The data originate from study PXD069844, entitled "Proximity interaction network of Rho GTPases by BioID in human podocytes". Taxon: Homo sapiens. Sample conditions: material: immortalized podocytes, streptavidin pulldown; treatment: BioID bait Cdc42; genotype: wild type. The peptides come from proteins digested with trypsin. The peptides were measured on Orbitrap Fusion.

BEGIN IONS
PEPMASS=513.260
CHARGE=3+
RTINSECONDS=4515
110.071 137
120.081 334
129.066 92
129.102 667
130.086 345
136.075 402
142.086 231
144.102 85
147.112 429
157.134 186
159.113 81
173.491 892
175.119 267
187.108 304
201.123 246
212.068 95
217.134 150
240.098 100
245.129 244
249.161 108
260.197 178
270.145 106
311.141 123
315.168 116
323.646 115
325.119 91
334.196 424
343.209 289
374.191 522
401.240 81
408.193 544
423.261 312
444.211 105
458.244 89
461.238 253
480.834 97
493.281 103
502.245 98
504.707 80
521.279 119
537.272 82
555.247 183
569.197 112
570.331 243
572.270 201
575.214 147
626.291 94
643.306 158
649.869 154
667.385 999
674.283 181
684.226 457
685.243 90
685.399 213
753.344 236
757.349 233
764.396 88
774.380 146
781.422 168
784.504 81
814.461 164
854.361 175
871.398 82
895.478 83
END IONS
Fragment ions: immonium F = 120.081 | y1-H2O = 129.102 | y1-NH3 = 130.086 | immonium Y = 136.075 | y1 = 147.112 | a1 = 159.113 | y2 = 260.197 | b2 = 315.168 | y5^2+ = 334.196 | int. PFY = 408.193 | y3 = 423.261 | b3 = 444.211 | int. PFYI = 521.279 | b4-NH3 = 555.247 | y4 = 570.331 | b4 = 572.270 | b5 = 643.306 | y5 = 667.385 | b6 = 757.349 | y6-NH3 = 764.396 | y6 = 781.422 | b7-NH3 = 854.361 | b7 = 871.398 | y7 = 895.478
ID: K[Carboxymethyl]QEQANNPFYIK
Est. probability: 75%
Lower-ranked matches: anything else [25%]